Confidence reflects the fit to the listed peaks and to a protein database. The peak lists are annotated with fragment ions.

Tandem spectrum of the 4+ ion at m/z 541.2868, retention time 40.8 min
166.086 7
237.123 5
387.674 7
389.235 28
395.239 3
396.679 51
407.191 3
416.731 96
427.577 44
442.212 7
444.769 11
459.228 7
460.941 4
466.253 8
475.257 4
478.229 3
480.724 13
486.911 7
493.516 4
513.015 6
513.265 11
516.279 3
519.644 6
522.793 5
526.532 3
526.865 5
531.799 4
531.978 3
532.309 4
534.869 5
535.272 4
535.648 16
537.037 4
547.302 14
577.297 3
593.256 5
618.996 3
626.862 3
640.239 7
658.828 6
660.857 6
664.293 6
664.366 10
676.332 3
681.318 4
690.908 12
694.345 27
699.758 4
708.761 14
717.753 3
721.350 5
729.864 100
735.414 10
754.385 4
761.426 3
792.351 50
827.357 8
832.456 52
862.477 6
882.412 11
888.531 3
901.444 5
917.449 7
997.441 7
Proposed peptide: no confident match

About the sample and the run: Sample origin: Chlamydomonas reinhardtii. The sample: run type: fraction series; strain: UTEX 90; material: whole-cell native extract; treatment: DSSO crosslinking (0.5 mM, 1 hour); extract: size exclusion chromatography fraction of native extract; fraction: SEC fraction 15. Protein cleavage by chymotrypsin. The measurements used Orbitrap Fusion Lumos as the mass spectrometer and CID for fragmentation.